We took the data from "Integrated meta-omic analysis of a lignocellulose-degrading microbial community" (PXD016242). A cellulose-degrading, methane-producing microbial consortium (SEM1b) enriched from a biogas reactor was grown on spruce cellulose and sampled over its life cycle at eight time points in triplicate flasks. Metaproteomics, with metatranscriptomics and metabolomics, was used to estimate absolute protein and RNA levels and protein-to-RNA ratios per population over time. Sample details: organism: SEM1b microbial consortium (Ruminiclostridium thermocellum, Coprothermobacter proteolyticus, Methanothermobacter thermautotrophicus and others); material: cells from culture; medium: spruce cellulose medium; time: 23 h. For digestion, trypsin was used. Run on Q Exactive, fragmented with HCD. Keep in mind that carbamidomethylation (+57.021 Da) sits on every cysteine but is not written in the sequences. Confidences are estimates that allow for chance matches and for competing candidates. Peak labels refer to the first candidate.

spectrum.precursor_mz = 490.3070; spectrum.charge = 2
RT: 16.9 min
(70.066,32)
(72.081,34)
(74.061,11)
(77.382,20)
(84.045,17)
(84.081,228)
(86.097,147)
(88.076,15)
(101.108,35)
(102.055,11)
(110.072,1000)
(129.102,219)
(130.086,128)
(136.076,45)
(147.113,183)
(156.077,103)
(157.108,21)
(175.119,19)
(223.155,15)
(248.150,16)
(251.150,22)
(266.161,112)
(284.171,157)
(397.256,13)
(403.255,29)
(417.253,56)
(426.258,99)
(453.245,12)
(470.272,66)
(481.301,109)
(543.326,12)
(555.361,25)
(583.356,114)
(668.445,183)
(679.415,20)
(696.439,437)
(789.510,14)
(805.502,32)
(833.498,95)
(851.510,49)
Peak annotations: imm E-H2O (84.045), imm K-NH3 (84.081), imm L/I (86.097), imm K (101.108), imm E (102.055), imm H (110.072), y1-H2O (129.102), y1-NH3 (130.086), y1 (147.113), internal-LH-CO (223.155), internal-LH (251.150), y2-H2O (266.161), y2 (284.171), y3 (397.256), b7++ (417.253), b4-NH3 (453.245), b4 (470.272), precursor-H2O++ (481.301), a5 (555.361), b5 (583.356), a6 (668.445), b6-NH3 (679.415), b6 (696.439), a7 (805.502), b7 (833.498)
Best match: RLAELLHK
ID confidence: 0.99
Molecular formula: C44H78N14O11
Calculated monoisotopic mass: 978.5974 Da
Error: +2.0 ppm
Cleavages seen: 4 of 7
From protein: Phosphoglycerate kinase (pgk, B5Y8I0)
Residues: 80-87
Order taken from the database: R1-E4